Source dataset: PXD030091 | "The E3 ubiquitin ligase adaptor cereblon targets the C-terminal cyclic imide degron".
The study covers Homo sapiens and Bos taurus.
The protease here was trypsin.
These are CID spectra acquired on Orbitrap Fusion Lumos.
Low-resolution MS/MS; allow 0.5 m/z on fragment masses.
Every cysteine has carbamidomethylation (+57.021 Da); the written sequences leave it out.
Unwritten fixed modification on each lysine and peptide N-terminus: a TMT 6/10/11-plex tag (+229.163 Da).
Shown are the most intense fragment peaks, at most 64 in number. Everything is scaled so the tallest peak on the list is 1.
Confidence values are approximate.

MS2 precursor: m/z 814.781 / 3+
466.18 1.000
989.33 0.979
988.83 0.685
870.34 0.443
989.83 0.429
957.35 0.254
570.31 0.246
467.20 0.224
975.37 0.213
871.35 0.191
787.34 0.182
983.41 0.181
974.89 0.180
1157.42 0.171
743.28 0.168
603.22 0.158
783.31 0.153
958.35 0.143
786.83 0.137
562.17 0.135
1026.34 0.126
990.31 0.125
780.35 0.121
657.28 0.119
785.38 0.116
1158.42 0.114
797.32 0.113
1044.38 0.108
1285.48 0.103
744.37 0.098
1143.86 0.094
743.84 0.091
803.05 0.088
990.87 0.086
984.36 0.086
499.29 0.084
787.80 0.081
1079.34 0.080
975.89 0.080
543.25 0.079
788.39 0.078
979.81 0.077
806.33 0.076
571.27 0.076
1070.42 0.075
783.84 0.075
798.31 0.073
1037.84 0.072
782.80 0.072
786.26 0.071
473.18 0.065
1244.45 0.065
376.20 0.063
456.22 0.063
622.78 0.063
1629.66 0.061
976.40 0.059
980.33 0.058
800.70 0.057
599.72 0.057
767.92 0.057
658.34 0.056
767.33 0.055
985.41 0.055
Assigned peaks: y_8 870.34, y_9 +S 957.35, y_10 +L 1070.42, y_15 2+ 785.38, b_12 2+ 743.28, b_13 2+ +S 787.34, y_8 isotope 871.35, y_9 isotope 958.35
Peptide: FEVVLGNPASELSVAAHFVAR
Certainty: 0.65
Also possible: other (confidence 0.35)